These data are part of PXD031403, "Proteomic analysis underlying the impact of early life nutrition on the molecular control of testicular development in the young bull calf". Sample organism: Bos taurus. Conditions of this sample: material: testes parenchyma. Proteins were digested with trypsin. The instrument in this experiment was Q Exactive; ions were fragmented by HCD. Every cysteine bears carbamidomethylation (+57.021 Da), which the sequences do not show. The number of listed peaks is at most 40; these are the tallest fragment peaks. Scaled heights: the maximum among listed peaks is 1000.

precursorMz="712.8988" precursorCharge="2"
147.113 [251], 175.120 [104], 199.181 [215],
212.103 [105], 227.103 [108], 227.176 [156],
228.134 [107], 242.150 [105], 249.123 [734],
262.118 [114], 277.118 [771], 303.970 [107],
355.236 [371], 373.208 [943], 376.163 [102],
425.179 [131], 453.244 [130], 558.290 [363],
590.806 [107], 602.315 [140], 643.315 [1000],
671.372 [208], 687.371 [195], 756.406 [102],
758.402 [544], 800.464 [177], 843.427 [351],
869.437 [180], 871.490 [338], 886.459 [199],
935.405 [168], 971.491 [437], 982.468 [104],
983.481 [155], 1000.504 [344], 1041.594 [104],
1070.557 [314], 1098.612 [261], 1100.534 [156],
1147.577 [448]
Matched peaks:
  175.120 y1
  643.315 y6
  756.406 y7
  843.427 y8
  971.491 y9
  1070.557 y10
  227.176 b2
  355.236 b3
  590.806 y11-H2O++
  199.181 a2
Sequences that fit:
  LLQVQSIPGAENR | 99%
PTMs: none | Formula: C61H105N19O20 | Monoisotopic mass: 1423.7783 Da | Explained intensity: 29% | Cleavages seen: 7 of 12 | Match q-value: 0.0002 | Protein: mRNA-decapping enzyme 1B (DCP1B, Q3SZL6) | Location: 340-352 | Measured neutral mass: 1423.783 Da
Looks chimeric with: FEFNQSLGQPEK/2 at m/z 712.35, with y1 147.113, b2 277.118, y3 373.208, y5 558.290, y6 671.372, y7 758.402, y8 886.459, y9 1000.504, y10 1147.577